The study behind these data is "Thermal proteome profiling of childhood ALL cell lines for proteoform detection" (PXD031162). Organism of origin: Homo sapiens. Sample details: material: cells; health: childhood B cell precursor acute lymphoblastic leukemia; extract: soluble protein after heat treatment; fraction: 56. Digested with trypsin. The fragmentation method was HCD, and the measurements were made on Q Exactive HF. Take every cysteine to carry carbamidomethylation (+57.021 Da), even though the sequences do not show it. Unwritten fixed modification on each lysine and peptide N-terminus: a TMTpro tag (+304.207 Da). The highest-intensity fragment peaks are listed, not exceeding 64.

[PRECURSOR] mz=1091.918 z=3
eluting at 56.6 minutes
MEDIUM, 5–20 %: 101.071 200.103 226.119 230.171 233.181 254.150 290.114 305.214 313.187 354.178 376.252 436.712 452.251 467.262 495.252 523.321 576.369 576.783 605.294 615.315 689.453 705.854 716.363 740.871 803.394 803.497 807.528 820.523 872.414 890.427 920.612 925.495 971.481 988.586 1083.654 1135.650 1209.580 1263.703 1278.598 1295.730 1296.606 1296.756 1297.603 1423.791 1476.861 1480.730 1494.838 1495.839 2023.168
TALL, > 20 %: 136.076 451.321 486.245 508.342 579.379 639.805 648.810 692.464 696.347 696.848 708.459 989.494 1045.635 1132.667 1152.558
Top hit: M[Oxidation]YTSSVYGSLASVLAQYSPQQLAGK (0.99)
Mods: oxidation on M1
Formula: C134[13C]14H235N31[15N]4O45S
Calculated monoisotopic mass: 3272.7248 Da
Matched intensity: 66%
Bond coverage: 20 of 24
Organism: Homo sapiens
Precursor neutral mass: 3272.732 Da
Peptide ends: one end was not made by the enzyme
Residues whose order the peaks leave open: L10-A11, S12-L14, P19-Q20
Explained peaks: 508.34: y2; 1045.64: y7; 579.38: y3; 989.49: b6; 1132.67: y8; 692.46: y4; 451.32: y1; 1152.56: b7; 136.08: immonium Y; 1278.60: b9-H2O; 1295.73: y9; 354.18: int. PQQ; 226.12: int. PQ; 820.52: y5; 890.43: b5; 803.50: y5-NH3; 523.32: y7^2; 971.48: b6-H2O; 1297.60: b9+i; 716.36: b3; 1495.84: y11+i; 872.41: b5-H2O; 803.39: b4; 1494.84: y11; 1209.58: b8; 305.21: whole tag; 101.07: immonium Q; 452.25: b1; 1296.61: b9; 1480.73: b11; 615.32: b2; 467.26: int. PQQL; 313.19: int. LAQ; 1423.79: y10; 200.10: int. AQ; 925.50: b6-CH4SO